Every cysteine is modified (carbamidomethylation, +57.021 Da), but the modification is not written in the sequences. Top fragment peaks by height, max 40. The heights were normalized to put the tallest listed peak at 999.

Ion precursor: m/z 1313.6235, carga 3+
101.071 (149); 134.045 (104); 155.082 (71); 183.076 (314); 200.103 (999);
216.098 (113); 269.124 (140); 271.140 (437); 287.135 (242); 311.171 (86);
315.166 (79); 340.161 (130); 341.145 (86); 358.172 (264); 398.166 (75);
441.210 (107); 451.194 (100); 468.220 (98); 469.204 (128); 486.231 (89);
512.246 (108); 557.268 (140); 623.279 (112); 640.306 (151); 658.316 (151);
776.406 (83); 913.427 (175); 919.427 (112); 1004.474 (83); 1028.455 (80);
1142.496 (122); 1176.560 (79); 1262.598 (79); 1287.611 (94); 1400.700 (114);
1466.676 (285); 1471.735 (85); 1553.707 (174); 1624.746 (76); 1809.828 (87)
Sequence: AQASQATPVNLTNHSYFNLAGQASPNINDHEVTIEAD selected as M+1 (65%); alternatively AQASQATPVNLTNHSYFN[Deamidated]LAGQASPNINDHEVTIEAD (10%); alternatively AQASQATPVNLTN[Deamidated]HSYFNLAGQASPNINDHEVTIEAD (10%); alternatively AQASQATPVN[Deamidated]LTNHSYFNLAGQASPNINDHEVTIEAD (5%)
From protein: Galactose mutarotase (GALM, Q96C23)
Protein positions: 163-199
Assigned peaks, taking the likeliest candidate: 134.045 (y(1)); 913.427 (y(8)); 1028.455 (y(9)); 1142.496 (y(10)); 1466.676 (y(13)); 1553.707 (y(14)); 1624.746 (y(15)); 1809.828 (y(17)); 200.103 (b(2)); 271.140 (b(3)); 358.172 (b(4)); 486.231 (b(5)); 557.268 (b(6)); 658.316 (b(7)); 183.076 (b(2)-NH3); 340.161 (b(4)-H2O); 341.145 (b(4)-NH3); 468.220 (b(5)-H2O); 469.204 (b(5)-NH3); 640.306 (b(7)-H2O); 216.098 (internal SQ); 269.124 (internal QAS-H2O); 287.135 (internal QAS); 311.171 (internal PVN); 101.071 (imm Q)

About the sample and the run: Sample: Homo sapiens. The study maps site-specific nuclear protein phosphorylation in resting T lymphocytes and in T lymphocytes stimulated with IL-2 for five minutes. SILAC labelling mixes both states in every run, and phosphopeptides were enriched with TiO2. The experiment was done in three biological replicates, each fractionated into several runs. Recorded for this sample: material: T lymphocyte nuclei; silac mix: resting vs IL-2 stimulated 5 min. Ions fragmented via HCD.